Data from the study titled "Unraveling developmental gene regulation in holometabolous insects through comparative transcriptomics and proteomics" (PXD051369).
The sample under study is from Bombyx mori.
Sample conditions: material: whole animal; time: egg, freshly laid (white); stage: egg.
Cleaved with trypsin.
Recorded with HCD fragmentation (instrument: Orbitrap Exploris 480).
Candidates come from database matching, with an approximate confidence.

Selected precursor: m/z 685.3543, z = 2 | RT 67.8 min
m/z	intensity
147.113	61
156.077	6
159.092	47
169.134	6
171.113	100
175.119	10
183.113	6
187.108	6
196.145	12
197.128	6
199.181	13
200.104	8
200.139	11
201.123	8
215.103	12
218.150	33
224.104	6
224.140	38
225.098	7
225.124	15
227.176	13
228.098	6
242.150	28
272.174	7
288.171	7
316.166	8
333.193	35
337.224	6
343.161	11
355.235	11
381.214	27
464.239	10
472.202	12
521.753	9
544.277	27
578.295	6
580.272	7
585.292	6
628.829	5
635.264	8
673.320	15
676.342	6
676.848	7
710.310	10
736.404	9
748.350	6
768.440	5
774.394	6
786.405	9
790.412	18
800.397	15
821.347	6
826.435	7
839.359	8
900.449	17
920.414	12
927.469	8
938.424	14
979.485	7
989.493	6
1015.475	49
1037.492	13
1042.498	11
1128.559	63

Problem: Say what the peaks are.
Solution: 147.113 = y1, 200.139 = y2-H2O, 201.123 = y2-NH3, 218.150 = y2, 224.140 = b2-H2O, 225.124 = b2-NH3, 242.150 = b2, 337.224 = b3-H2O, 343.161 = IDN internal, 355.235 = b3, 381.214 = y3, 472.202 = DNLE internal, 544.277 = y4, 628.829 = y10++, 673.320 = y5, 676.848 = p-NH3++, 786.405 = y6, 826.435 = b7, 900.449 = y7, 989.493 = b8, 1015.475 = y8, 1128.559 = y9

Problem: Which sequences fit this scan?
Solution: [+42.0106]-AKIDNLEYYAK
Chance of being right: 85%

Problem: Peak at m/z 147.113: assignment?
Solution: The peak at m/z 147.113 is the ion y1, which here means the last residue (K), charge 1+.

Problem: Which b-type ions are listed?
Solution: b2, b3, b7 and b8.